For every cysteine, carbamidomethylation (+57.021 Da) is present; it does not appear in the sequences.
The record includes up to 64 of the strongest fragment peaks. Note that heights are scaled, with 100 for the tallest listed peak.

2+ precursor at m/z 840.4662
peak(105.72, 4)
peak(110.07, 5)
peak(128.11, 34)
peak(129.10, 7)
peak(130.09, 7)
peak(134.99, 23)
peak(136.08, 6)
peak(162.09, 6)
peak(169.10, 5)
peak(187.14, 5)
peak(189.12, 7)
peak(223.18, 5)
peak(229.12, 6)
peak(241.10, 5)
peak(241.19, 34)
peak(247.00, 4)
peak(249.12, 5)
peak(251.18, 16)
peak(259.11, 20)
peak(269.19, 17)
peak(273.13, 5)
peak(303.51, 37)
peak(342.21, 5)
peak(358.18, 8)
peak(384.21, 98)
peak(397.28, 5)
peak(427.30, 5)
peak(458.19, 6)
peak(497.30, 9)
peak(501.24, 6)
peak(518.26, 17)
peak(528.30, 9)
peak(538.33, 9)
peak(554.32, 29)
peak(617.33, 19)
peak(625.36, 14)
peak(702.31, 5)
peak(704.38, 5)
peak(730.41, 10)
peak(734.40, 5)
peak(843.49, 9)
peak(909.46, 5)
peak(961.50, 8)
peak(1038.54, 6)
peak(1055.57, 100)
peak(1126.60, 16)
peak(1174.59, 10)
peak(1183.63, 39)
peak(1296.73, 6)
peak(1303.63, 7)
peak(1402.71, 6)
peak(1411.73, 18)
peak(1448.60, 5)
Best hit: [+42.0106]-LLDLGAPDIIVQNEK (0.80)
Precursor neutral mass: 1678.918 Da
Peak assignments: 128.11 (a1) | 129.10 (y1-H2O) | 130.09 (y1-NH3) | 169.10 (int AP) | 229.12 (int LD) | 241.19 (a2) | 251.18 (b2-H2O) | 269.19 (b2) | 384.21 (b3) | 497.30 (b4) | 501.24 (y4-NH3) | 518.26 (y4) | 538.33 (int PDIIV) | 554.32 (b5) | 617.33 (y5) | 625.36 (b6) | 730.41 (y6) | 843.49 (y7) | 1038.54 (y9-NH3) | 1055.57 (y9) | 1126.60 (y10) | 1183.63 (y11) | 1296.73 (y12) | 1411.73 (y13)

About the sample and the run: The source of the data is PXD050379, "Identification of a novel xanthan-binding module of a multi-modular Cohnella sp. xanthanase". Organism(s): Cohnella sp. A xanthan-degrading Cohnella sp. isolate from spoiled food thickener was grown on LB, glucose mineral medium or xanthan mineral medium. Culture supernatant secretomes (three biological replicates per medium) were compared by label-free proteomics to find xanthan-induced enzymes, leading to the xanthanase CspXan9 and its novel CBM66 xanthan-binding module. Sample conditions: strain: 56 VKM B-36720; genome: JAZDQE000000000; material: culture supernatant (secretome); extract: in-gel tryptic digest. Protease used: trypsin. The peptide ions were fragmented by HCD; the mass spectrometer was Q Exactive HF.